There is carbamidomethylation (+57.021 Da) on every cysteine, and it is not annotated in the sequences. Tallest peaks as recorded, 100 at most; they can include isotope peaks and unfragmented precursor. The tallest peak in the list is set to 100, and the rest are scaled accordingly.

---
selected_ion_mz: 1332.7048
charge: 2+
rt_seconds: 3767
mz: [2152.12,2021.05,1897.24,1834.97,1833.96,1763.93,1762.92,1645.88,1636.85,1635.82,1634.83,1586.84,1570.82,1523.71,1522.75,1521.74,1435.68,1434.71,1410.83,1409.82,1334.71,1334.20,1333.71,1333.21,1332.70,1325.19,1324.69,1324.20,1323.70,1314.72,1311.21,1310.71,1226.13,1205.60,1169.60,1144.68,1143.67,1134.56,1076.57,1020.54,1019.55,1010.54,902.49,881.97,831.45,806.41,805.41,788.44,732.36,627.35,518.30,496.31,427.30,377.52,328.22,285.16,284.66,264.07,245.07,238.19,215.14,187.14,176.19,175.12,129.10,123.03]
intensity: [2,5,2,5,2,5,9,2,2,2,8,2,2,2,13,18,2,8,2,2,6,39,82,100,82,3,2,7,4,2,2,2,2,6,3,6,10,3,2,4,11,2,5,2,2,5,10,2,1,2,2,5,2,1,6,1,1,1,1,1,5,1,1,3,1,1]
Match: TIIVSMWAKISTQADTIGTETLER (0.99)
Modifications: none | Precursor error: +4.1 ppm | Explained intensity: 80% | Bonds covered: 14 of 23 | Protein's organism: Homo sapiens | Precursor neutral mass: 2663.395 Da | Order not shown by the fragments: T1-I2, S5-W7, T12-Q13, T16-I17, G18-E20, T21-E23
Peak labels:
- y1, 175.12
- a2, 187.14
- b2, 215.14
- b3, 328.22
- b4, 427.30
- b5-H2O, 496.31
- y4, 518.30
- b6-H2O, 627.35
- y7, 805.41
- y7 M+1, 806.41
- b7, 831.45
- y16++, 881.97
- b8, 902.49
- y9, 1019.55
- y10, 1134.56
- b10, 1143.67
- b10 M+1, 1144.68
- y11, 1205.60
- b12-NH3, 1314.72
- prec-H2O++, 1323.70
- prec-H2O++ M+1, 1324.20
- prec++, 1332.70
- prec++ M+1, 1333.21
- prec++ M+2, 1333.71
- y13, 1434.71
- y14, 1521.74
- y14 M+1, 1522.75
- y15, 1634.83
- b15, 1645.88
- y16, 1762.92
- y16 M+1, 1763.93
- y17, 1833.96

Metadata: The sample originates from Homo sapiens. Proteins were proteolysed with trypsin. The method of fragmentation was HCD.